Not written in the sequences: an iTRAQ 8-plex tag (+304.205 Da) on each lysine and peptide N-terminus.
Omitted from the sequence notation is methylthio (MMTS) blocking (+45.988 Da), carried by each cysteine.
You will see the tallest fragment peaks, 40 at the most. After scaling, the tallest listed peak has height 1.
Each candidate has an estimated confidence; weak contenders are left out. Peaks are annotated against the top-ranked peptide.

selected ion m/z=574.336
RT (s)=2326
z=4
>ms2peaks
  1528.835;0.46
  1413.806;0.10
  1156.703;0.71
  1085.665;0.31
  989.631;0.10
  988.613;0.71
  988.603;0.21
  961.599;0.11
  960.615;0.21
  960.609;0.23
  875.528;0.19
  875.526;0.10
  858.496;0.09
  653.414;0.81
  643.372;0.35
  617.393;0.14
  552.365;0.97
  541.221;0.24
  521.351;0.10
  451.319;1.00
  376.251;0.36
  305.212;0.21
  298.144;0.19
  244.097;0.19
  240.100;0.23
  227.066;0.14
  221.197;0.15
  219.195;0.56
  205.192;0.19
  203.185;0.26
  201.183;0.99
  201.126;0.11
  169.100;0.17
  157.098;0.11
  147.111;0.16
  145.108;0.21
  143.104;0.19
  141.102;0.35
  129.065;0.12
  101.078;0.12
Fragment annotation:
451.319: y_1
552.365: y_2
653.414: y_3
376.251: b_1
875.526: b_5
988.613: b_6
1085.665: b_7
1156.703: b_8
643.372: b_9²⁺
1413.806: b_10
1528.835: b_11
858.496: b_5-NH3
960.615: a_6
305.212: whole tag
Putative IDs:
1. ALRETLPAEQDLTTK: 99%
Formula: C86[13C]14H172N26[15N]2O32
Monoisotopic mass: 2293.3103 Da
Explained intensity: 52%
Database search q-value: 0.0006
Protein: Proteasome subunit alpha type-1 (PSMA1, P25786)
Position in protein: 194-208
Species: Homo sapiens
Stretches of unproven order: L2-T5

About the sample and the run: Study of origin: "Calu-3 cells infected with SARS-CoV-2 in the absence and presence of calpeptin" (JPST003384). The sample material stems from Homo sapiens. The sample: strain: Calu-3; material: cells. Proteolytic enzyme: trypsin. The mass spectrometer was TripleTOF 5600.